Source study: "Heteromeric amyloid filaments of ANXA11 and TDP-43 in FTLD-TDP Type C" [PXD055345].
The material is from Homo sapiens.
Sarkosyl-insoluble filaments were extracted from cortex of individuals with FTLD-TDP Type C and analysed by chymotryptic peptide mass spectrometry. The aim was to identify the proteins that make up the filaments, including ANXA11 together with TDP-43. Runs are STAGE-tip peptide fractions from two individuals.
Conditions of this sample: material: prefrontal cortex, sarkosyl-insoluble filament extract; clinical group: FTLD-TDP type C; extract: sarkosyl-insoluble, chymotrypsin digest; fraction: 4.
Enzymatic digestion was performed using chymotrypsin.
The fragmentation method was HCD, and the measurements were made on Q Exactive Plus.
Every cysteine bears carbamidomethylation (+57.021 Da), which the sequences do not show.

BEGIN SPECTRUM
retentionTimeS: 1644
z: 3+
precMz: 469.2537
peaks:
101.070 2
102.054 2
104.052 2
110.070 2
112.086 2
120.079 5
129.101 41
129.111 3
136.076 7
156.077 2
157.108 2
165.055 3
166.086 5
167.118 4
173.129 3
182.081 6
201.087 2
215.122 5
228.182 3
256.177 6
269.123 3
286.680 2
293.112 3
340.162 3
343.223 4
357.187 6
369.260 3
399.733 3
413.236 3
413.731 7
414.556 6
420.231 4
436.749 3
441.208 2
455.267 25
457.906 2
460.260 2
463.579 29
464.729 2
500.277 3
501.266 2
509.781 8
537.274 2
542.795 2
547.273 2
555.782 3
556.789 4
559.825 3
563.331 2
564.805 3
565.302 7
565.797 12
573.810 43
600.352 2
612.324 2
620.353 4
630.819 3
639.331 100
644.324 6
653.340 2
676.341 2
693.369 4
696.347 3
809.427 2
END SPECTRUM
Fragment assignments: [(101.070, "imm(Q)"), (104.052, "imm(M)"), (112.086, "imm(R-NH3)"), (120.079, "imm(F)"), (166.086, "y1+"), (463.579, "precursor-NH3+++"), (501.266, "y9-NH3++"), (509.781, "y9++"), (555.782, "b10-NH3++"), (563.331, "y5+"), (565.302, "y10-NH3++"), (573.810, "y10++"), (612.324, "b11-NH3++"), (620.353, "y6+"), (630.819, "y11-NH3++"), (639.331, "y11++")]
Proposed sequence: KMQNQRGGRALF
Probability correct: 99%
Could also be: -
Formula: C59H100N22O16S
Precursor error: -1.1 ppm
Share of listed intensity explained: 50%
Cleavages seen: 6 of 11
Protein match: Ferritin light chain (FTL, P02792)
Residues: 68-79
Species: Homo sapiens
Neutral mass: 1404.739 Da
Order not fixed by the main ion series: N4-R6, G8-L11